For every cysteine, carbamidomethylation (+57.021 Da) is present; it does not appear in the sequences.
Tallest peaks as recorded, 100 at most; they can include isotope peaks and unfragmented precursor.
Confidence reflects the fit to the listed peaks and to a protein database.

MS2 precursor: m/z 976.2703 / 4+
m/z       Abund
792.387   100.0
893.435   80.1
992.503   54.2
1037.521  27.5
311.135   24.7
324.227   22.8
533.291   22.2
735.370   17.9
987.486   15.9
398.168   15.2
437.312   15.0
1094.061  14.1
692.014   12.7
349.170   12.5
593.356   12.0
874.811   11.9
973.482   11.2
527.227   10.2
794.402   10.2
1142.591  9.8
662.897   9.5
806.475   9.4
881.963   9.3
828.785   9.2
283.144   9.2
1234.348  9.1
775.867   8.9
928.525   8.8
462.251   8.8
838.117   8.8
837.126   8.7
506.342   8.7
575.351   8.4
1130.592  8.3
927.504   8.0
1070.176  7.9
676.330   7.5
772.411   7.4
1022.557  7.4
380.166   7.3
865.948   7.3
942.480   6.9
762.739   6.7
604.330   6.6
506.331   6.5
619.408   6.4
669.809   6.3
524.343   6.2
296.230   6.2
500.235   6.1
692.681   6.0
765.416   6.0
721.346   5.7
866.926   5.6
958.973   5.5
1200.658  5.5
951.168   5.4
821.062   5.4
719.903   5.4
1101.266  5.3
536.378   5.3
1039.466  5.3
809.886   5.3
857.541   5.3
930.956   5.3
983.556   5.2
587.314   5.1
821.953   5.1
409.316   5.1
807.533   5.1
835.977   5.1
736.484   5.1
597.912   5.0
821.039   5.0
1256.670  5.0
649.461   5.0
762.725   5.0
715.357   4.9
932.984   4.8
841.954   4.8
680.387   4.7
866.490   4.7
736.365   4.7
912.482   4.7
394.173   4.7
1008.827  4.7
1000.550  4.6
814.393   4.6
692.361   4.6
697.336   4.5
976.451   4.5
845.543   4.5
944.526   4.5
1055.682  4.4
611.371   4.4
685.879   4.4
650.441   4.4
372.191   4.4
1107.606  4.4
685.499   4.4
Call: YFSFPGELLMRM(ox)LQMLVLPLIISSLVTGMAALDSK as its M+1 isotope
Posterior probability: 0.30
Other candidates: YFSFPGELLMRM(ox)LQ(deam)MLVLPLIISSLVTGMAALDSK 0.05; other 0.65
Neutral mass: 3901.052 Da (M+1 peak)
Fragment assignments, taking the likeliest candidate:
283.144  a2
311.135  b2
324.227  internal LPL
349.170  y3
380.166  b3-H2O
398.168  b3
437.312  internal LPLI
462.251  y4
524.343  internal PLIIS
527.227  b4-H2O
533.291  y5
604.330  y6
611.371  internal PLIISS
735.370  y7
792.387  y8
893.435  y9
930.956  b15 2+
987.486  b16 2+
992.503  y10

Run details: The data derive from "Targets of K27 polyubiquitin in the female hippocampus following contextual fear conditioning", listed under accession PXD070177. Sample organism: Rattus norvegicus. Recorded for this sample: strain: Sprague-Dawley; material: dorsal hippocampus CA1; extract: K27 polyubiquitin immunoprecipitation; sex: female. Digestion: trypsin. Analysis was carried out on Bruker Daltonics timsTOF series.